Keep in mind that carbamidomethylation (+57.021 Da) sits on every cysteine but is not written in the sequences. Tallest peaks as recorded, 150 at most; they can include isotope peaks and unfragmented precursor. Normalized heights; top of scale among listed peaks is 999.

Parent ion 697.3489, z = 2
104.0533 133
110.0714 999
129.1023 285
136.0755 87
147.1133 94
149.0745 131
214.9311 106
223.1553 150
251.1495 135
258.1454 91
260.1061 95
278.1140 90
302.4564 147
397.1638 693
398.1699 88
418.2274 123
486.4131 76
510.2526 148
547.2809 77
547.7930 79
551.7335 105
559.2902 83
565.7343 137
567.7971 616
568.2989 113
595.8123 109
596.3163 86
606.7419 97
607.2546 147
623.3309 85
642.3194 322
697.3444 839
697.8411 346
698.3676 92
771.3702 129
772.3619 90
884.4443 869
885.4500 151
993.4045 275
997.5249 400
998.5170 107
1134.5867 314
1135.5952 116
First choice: MQHILESHAAEK 99%
Modified residues: none
Molecular formula: C59H96N18O19S
Calculated monoisotopic mass: 1392.6820 Da
Mass error: +0.9 ppm
Matched intensity: 77%
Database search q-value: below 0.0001
Interpreted peaks: 104.0533: imm(M) | 110.0714: imm(H) | 129.1023: y1-H2O | 147.1133: y1 | 223.1553: int. HI-CO | 251.1495: int. HI | 258.1454: y2-H2O | 260.1061: b2 | 397.1638: b3 | 398.1699: b3 isotope | 418.2274: y4 | 510.2526: b4 | 559.2902: y10-NH3++ | 567.7971: y10++ | 568.2989: y10++ isotope | 623.3309: b5 | 642.3194: y6 | 697.3444: parent++ | 697.8411: parent++ isotope | 884.4443: y8 | 885.4500: y8 isotope | 997.5249: y9 | 1134.5867: y10 | 1135.5952: y10 isotope

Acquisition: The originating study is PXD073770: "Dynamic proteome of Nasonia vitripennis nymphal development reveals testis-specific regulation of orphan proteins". The material is from Nasonia vitripennis. Protein cleavage by trypsin. Acquired on Q Exactive HF.